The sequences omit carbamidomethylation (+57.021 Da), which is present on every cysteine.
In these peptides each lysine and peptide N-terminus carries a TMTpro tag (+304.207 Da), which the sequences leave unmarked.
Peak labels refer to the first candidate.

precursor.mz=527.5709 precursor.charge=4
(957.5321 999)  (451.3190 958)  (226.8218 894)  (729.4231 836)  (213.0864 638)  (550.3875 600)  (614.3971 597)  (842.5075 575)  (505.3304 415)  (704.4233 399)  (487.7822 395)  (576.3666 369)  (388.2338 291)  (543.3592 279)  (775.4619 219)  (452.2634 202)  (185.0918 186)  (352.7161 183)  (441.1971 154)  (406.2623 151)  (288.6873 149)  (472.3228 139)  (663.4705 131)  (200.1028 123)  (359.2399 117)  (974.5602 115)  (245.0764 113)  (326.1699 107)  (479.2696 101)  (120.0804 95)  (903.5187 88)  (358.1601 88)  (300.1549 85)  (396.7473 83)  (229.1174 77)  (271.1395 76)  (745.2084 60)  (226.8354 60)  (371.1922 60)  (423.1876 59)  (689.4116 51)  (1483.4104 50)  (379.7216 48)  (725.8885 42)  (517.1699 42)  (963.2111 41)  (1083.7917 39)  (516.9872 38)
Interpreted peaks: y1 at 451.3190 | y2 at 550.3875 | y3 at 663.4705 | b1 at 406.2623 | b2 at 505.3304 | b3 at 576.3666 | b4 at 704.4233 | b5 at 775.4619 | b6 at 903.5187 | b7 at 974.5602 | y13-H2O++ at 842.5075 | b7-NH3 at 957.5321 | int. AQ at 200.1028 | int. LD at 229.1174 | int. DE at 245.0764 | int. AQA at 271.1395 | int. ALD at 300.1549 | int. LDE at 358.1601
Best hit: TVAQAQALDELLVK
Estimated confidence: 98%
Mods: only the fixed ones
Chemical formula: C82[13C]14H165N19[15N]4O28
Theoretical neutral mass: 2106.2546 Da
Precursor mass error: -0.0 ppm
Matched intensity: 48%
Cleavages seen: 10 of 13
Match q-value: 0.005
Protein match: Adenylate kinase (adk, P61115)
Protein's organism: Bdellovibrio bacteriovorus
Measured neutral mass: 2106.254 Da
Stretches of unproven order: L8-L11

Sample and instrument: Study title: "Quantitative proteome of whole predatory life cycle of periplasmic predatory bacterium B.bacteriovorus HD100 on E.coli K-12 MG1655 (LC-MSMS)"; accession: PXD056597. Sample origin: Bdellovibrio bacteriovorus HD100. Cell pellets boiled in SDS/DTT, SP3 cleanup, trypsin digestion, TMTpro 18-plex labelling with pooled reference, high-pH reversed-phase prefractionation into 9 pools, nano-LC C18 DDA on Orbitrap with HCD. Sample conditions: strain: HD100 and K-12 MG1655; material: cell pellet; genotype: wild type; medium: Ca/HEPES buffer. The digesting enzyme was trypsin. Run on Orbitrap Fusion Lumos.